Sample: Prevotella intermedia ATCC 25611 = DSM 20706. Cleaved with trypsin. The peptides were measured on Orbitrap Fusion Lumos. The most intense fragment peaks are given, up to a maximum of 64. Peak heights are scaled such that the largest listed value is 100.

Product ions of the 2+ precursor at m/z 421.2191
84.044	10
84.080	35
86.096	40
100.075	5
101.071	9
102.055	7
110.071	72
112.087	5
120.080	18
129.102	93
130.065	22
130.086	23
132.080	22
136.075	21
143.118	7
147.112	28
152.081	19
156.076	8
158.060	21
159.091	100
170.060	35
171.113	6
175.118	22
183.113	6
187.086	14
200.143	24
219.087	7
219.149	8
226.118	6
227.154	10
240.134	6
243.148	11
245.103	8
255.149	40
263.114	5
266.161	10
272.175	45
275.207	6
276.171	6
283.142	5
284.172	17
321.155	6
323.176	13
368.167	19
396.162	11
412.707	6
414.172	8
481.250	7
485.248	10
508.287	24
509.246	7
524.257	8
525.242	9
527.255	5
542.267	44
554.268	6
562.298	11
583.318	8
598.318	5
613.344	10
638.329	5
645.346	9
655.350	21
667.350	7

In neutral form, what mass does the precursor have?
Mass (neutral) 840.424 Da, computed as (m/z − 1.00728) × 2.

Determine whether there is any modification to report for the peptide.
Negative.

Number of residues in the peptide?
A total of 7 residues.

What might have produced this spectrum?
WLGSNHK
Conf.: 0.99
Also possible: none

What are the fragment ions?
{"y1": 147.11, "y2": 284.17, "y4": 485.25, "y5": 542.27, "y6": 655.35, "y1-H2O": 129.10, "y1-NH3": 130.09, "y2-H2O": 266.16, "y5-H2O": 524.26, "y5-NH3": 525.24, "y6-NH3": 638.33, "a2": 272.18, "prec-NH3^2": 412.71, "int(GSNH)": 396.16, "immonium K-NH3": 84.08, "immonium L/I": 86.10, "immonium H": 110.07, "immonium W": 159.09}

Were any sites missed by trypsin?
No missed sites.

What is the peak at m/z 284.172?
m/z 284.172 is due to y2, that is, the last 2 residues (HK), charge 1+.